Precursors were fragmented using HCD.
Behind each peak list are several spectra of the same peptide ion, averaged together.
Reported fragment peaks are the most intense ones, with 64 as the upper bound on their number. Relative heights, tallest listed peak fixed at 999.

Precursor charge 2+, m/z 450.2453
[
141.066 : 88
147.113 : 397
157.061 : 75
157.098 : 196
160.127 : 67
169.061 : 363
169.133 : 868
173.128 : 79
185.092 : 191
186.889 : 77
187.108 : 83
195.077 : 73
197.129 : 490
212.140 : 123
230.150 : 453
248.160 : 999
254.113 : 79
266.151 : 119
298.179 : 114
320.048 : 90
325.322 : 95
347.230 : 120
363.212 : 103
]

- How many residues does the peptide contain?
  Residue count: 9.

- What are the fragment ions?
  y1 +K: 147.113
y2 +T: 248.160
y3 +V: 347.230
b2 +Q[Gln->pyro-Glu]G: 169.061
y2-H2O: 230.150
a2: 141.066
int. SP-CO: 157.098
int. PV-CO: 169.133
int. SP: 185.092
int. PV: 197.129
int. PVT: 298.179

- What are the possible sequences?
  Q[Gln->pyro-Glu]GLSSPVTK
Estimated confidence: 0.99

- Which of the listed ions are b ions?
  b2.

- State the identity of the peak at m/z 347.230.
  m/z 347.230 is due to y3, that is, the last 3 residues (VTK), charge 1+.

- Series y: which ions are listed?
  y1, y2 and y3.